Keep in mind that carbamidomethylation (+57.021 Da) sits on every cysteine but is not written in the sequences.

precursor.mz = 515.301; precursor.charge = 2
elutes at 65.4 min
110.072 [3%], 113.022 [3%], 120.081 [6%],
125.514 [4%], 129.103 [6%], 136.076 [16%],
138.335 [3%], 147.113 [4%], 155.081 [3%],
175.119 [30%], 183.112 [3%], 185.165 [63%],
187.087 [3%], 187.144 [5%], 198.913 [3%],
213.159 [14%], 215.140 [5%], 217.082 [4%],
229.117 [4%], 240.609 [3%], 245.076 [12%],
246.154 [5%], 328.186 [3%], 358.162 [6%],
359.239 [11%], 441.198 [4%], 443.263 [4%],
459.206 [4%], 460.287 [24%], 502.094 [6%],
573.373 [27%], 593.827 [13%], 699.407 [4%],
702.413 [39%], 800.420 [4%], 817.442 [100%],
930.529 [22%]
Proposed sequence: VLDELTLAR
Estimated probability: 0.99
Theoretical neutral mass: 1028.5866 Da
Bonds covered: 8 of 8
Precursor neutral mass: 1028.587 Da
Residues the ladder does not order: none
Marked peaks:
175.119,y1+
185.165,a2+
187.144,internal-LT-CO
213.159,b2+
215.140,internal-LT
217.082,internal-DE-CO
229.117,internal-LD
245.076,internal-DE
246.154,y2+
328.186,b3+
358.162,internal-LDE
359.239,y3+
443.263,y4-NH3+
459.206,internal-DELT
460.287,y4+
573.373,y5+
702.413,y6+
800.420,y7-NH3+
817.442,y7+
930.529,y8+

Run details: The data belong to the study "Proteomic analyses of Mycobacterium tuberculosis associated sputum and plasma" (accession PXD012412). Species in the dataset: Mycobacterium tuberculosis and Homo sapiens. Sample conditions: extract: FASP tryptic digest. Peptides were generated by digestion with trypsin. Acquired on Q Exactive with HCD.